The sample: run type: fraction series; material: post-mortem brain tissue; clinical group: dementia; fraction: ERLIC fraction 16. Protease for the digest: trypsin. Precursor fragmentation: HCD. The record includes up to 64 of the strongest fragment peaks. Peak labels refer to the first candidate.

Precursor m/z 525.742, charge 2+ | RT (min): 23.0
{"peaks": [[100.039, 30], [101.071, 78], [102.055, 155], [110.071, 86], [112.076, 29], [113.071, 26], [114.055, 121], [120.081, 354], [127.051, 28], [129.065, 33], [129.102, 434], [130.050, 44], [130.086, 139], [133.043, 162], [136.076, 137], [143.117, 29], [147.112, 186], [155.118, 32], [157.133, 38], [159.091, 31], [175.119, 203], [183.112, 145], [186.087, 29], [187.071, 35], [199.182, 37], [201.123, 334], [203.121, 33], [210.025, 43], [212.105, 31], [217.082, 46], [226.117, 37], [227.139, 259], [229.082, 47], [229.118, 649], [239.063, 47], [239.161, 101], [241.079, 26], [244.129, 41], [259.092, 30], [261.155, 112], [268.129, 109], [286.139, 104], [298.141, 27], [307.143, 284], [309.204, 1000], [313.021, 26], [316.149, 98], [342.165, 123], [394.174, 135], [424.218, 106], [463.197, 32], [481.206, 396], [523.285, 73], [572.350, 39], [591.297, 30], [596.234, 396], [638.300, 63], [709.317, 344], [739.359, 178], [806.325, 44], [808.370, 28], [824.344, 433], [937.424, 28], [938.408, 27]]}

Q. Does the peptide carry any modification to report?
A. Yes, this peptide has acetylation on the N-terminus and carbamidomethylation on C8.

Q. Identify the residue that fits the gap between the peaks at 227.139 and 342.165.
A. Between the peaks lies a gap of 115.026, matching aspartate (D), for which the residue mass is 115.027.

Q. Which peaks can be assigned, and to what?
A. 147.112 (y1 +K); 307.143 (y2 +C(+57.02)); 394.174 (y3 +S); 481.206 (y4 +S); 596.234 (y5 +D); 709.317 (y6 +L); 824.344 (y7 +D); 937.424 (y8 +L); 114.055 (b1 +(+42.01)-A); 227.139 (b2 +L); 342.165 (b3 +D); 129.102 (y1-H2O); 130.086 (y1-NH3); 463.197 (y4-H2O); 298.141 (int. LDS-H2O); 316.149 (int. LDS); 133.043 (imm. C(cam))

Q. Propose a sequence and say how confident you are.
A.
1. (+42.01)-ALDLDSSC(+57.02)K, 99%

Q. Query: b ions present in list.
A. b1, b2 and b3.

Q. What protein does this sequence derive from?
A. Stress-induced-phosphoprotein 1 (STIP1, P31948), residues 454 to 462.

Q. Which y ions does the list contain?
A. y1, y2, y3, y4, y5, y6, y7 and y8.